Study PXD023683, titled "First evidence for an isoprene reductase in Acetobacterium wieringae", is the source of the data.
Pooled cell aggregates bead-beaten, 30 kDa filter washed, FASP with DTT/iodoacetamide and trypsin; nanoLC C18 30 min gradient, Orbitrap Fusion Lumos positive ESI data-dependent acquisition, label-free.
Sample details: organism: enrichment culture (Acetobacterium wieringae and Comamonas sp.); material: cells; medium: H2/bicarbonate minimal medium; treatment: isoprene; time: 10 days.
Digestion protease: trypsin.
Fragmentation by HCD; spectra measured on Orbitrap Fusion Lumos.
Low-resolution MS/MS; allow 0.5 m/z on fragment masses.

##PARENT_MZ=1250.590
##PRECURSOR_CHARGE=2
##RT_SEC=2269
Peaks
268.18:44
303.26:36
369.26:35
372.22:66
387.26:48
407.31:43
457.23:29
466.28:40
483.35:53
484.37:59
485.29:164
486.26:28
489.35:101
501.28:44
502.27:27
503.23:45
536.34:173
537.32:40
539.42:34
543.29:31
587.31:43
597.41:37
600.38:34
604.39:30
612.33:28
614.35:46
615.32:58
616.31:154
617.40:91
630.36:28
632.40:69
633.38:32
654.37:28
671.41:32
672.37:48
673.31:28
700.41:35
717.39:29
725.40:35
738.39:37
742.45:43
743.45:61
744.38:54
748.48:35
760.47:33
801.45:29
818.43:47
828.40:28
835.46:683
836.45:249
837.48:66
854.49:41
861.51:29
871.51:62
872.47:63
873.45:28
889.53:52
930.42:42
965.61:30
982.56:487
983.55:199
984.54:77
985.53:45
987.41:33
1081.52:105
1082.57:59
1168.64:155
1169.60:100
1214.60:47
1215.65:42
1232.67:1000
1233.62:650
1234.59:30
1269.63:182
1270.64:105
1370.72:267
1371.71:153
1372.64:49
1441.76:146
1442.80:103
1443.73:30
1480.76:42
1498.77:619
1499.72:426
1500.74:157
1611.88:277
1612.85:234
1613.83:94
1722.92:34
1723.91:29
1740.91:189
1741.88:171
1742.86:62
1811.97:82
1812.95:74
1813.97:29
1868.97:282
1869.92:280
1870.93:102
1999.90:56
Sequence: ATITNMGAELGATTSVFPSDEMTR
Chance of being right: 0.99
Runners-up: none close
Modified residues: none | Monoisotopic mass: 2499.1621 Da | Matched intensity: 64% | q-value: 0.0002 | Neutral mass: 2499.165 Da | Residues the ladder does not order: A1-T4, S19-D20, M22-R24
Ions assigned: 268.18 b3-H2O; 369.26 b4-H2O; 387.26 b4; 407.31 y3; 483.35 b5-H2O; 484.37 b5-NH3; 501.28 b5; 536.34 y4; 537.32 y4 M+1; 604.39 a6; 614.35 b6-H2O; 615.32 b6-NH3; 632.40 b6; 671.41 b7-H2O; 672.37 b7-NH3; 673.31 b7-NH3 M+1; 738.39 y6; 742.45 b8-H2O; 743.45 b8-NH3; 760.47 b8; 818.43 y7-NH3; 835.46 y7; 836.45 y7 M+1; 861.51 a9; 871.51 b9-H2O; 872.47 b9-NH3; 873.45 b9-NH3 M+1; 889.53 b9; 982.56 y8; 983.55 y8 M+1; 1081.52 y9; 1082.57 y9 M+1; 1168.64 y10; 1169.60 y10 M+1; 1214.60 b13-NH3; 1215.65 b13-NH3 M+1; 1269.63 y11; 1270.64 y11 M+1; 1370.72 y12; 1371.71 y12 M+1; 1441.76 y13; 1442.80 y13 M+1; 1480.76 y14-H2O; 1498.77 y14; 1499.72 y14 M+1; 1611.88 y15; 1612.85 y15 M+1; 1722.92 y16-H2O; 1740.91 y16; 1741.88 y16 M+1; 1811.97 y17; 1812.95 y17 M+1; 1868.97 y18; 1869.92 y18 M+1